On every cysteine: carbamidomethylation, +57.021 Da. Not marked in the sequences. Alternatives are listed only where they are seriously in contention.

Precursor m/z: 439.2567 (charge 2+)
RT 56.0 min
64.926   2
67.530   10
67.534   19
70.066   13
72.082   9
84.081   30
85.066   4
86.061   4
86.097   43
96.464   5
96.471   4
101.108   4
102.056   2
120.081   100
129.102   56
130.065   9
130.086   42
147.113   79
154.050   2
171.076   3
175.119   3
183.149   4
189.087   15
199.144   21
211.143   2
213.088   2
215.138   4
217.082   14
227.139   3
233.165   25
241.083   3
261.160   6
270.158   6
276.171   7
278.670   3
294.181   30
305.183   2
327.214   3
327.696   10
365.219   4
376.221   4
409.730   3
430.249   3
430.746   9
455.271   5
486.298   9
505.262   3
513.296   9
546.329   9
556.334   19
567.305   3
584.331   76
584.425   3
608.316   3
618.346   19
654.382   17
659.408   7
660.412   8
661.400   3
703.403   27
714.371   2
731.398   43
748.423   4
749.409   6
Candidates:
  RIGWAFK (98%)
Modifications: none | Monoisotopic mass: 876.4970 Da | Precursor mass error: +2.1 ppm | Explained intensity: 66% | Bonds covered: 5 of 6 | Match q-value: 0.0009
Marked peaks: [(84.081, "imm(K-NH3)"), (86.097, "imm(L/I)"), (101.108, "imm(K)"), (120.081, "imm(F)"), (129.102, "y1-H2O"), (130.086, "y1-NH3"), (147.113, "y1"), (276.171, "y2-H2O"), (294.181, "y2"), (327.214, "b3"), (365.219, "y3"), (430.249, "precursor-H2O(2+)"), (430.746, "precursor-NH3(2+)"), (513.296, "b4"), (556.334, "a5"), (567.305, "b5-NH3"), (584.331, "b5"), (608.316, "y5"), (703.403, "a6"), (714.371, "b6-NH3"), (731.398, "b6")]

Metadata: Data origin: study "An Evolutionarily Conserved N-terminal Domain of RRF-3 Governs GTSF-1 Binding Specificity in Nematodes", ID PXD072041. The study covers Caenorhabditis briggsae and Pristionchus pacificus. Sample details: material: whole animals (gravid adults); genotype: wild type; treatment: IgG control (rabbit IgG); time: adult; extract: immunoprecipitation. Cleaved with trypsin. Mass spectrometer: Q Exactive Plus. Fragmentation method: HCD.